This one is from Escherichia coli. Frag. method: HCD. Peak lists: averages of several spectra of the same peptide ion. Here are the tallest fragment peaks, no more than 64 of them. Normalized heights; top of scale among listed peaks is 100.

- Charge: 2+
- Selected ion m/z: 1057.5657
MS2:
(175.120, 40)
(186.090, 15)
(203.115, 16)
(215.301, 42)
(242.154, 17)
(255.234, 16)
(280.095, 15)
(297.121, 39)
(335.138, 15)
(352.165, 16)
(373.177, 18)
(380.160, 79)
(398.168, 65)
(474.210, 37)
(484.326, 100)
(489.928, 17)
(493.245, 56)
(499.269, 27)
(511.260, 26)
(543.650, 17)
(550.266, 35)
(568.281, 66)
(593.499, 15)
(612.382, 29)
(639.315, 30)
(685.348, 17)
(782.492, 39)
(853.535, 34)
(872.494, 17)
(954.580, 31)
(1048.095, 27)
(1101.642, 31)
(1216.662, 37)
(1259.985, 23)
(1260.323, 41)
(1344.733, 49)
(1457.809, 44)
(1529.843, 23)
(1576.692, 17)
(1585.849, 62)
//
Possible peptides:
- (cm)-QQTIGALQDFTAGLQPVLR, confident
Calculated mass: 2113.1168 Da
Intensity explained: 55%
Cleavages seen: 11 of 18
Protein: DNA mismatch repair protein MutS (mutS, P23909)
Protein positions: 325-343
Organism: Escherichia coli
Residues the ladder does not order: Q1-I4, G5-A6, G13-L14, P16-L18
Labelled peaks: y1 (175.12); y4 (484.33); y5 (612.38); y7 (782.49); y8 (853.54); y9 (954.58); y10 (1101.64); y11 (1216.66); y12 (1344.73); y13 (1457.81); y15 (1585.85); b2-18 (297.12); b3-18 (398.17); b4-18 (511.26); b5-18 (568.28); b6-18 (639.32); int. LQ (242.15)